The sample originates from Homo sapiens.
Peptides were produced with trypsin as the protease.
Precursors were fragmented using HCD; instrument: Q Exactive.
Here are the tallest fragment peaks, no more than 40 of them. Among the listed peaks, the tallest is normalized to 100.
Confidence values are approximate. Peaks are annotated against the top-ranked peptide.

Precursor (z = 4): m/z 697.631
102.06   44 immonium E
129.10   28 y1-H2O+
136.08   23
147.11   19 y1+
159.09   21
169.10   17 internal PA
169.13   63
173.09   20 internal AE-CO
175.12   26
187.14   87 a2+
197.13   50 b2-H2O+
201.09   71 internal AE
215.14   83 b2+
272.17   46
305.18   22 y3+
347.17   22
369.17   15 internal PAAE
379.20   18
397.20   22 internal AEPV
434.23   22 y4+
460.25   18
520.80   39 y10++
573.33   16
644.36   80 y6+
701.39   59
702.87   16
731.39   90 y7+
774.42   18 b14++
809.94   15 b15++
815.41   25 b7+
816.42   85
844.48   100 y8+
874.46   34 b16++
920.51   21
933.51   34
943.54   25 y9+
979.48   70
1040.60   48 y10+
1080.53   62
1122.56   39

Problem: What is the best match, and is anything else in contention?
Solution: TLVN[Deamidated]KEEPPKELPAAEPVLSPLEGTK
Conf.: 0.90
Next best: none close